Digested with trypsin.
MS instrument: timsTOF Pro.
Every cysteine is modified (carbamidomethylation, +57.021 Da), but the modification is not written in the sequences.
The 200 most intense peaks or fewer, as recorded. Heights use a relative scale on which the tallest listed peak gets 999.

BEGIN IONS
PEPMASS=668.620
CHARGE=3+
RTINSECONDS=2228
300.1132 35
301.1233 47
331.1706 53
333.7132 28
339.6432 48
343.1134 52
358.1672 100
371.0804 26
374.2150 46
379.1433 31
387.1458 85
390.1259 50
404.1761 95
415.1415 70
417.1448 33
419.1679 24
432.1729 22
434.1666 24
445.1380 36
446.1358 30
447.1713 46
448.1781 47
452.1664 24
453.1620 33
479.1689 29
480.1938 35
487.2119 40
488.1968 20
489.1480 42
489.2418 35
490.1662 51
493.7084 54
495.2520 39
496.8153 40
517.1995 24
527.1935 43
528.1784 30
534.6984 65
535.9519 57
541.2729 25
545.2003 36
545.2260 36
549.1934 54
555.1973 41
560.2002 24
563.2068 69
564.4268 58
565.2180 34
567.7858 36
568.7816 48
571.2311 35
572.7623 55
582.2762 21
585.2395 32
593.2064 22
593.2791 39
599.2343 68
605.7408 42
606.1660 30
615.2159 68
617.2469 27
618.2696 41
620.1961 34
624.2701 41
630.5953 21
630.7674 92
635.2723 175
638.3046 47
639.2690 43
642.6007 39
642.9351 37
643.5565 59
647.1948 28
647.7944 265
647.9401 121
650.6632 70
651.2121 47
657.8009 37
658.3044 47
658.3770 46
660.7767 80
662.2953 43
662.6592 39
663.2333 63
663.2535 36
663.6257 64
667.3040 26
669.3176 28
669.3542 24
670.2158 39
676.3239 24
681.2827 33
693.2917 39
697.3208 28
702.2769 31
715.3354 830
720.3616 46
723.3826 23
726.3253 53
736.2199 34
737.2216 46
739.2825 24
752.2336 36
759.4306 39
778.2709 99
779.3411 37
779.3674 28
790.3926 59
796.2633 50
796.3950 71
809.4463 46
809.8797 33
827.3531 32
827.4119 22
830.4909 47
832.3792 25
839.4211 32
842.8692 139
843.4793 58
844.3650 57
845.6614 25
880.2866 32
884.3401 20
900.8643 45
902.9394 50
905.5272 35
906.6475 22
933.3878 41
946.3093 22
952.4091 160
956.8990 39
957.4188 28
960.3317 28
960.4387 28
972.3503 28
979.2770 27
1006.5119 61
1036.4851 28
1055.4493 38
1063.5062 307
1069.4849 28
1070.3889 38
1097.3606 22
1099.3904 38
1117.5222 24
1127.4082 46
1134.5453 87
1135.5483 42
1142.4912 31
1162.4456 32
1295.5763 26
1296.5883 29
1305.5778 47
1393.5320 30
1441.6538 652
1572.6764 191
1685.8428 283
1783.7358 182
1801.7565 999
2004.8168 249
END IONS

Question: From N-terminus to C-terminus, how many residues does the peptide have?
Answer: 17 residues.

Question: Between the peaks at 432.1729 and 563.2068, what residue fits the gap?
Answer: Observed difference: 131.0339. Matching residue: methionine (M). Residue mass: 131.0405.

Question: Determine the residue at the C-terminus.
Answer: Arginine, written R.

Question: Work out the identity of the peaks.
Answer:
- 1801.7565: y15
- 715.3354: y6
- 1441.6538: y12
- 1063.5062: y9
- 647.7944: y11 2+
- 1572.6764: y13
- 1783.7358: y15-H2O
- 358.1672: y6 2+
- 404.1761: a4
- 1134.5453: y10
- 415.1415: b4-NH3
- 563.2068: b5
- 1006.5119: y8
- 374.2150: y3
- 639.2690: y11-NH3 2+
- 1135.5483: y10 iso1
- 545.2003: b5-H2O
- 567.7858: y10 2+
- 300.1132: b3-H2O
- 489.2418: y4
- 379.1433: internal-FCA
- 697.3208: y6-H2O
- 1117.5222: y10-NH3
- 432.1729: b4

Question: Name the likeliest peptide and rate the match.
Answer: TTDNMFCAGYKPEDAQR
Certainty: 99%
Competing matches: none

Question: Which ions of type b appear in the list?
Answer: b4 and b5.